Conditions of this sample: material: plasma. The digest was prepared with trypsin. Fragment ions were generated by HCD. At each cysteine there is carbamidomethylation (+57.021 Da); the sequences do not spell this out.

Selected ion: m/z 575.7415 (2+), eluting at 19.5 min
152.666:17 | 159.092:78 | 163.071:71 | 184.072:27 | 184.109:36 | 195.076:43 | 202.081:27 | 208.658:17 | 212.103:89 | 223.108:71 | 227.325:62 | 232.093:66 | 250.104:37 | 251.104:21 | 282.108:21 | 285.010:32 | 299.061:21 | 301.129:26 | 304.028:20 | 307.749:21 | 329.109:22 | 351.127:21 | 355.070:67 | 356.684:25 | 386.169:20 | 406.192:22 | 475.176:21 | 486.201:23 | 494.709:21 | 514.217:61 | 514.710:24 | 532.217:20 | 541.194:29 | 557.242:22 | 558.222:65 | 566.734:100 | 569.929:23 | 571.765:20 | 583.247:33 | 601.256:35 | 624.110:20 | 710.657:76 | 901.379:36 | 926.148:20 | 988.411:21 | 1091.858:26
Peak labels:
ion	m/z
y2 +GS	163.071
y3 +S	250.104
b2 +NP	212.103
b4 +SS	386.169
b7 +AGS	601.256
b9 +WN	901.379
b10 +S	988.411
y3-H2O	232.093
y5-H2O	532.217
b2-NH3	195.076
b3-NH3	282.108
b7-H2O	583.247
a2	184.109
prec-H2O^2	566.734
int(NS-H2O)	184.072
int(NS)	202.081
int(WN)	301.129
immonium W	159.092
Assignment: NPSSAGSWNSGS
Estimated probability: 99%
Mods: none
Elemental formula: C46H67N15O20
Theoretical neutral mass: 1149.4687 Da
Error: -0.2 ppm
Explained intensity: 47%
Cleavages seen: 5 of 11
Specificity: one end was not made by the enzyme
Residues whose order the peaks leave open: N1-P2, A5-S7, W8-N9, G11-S12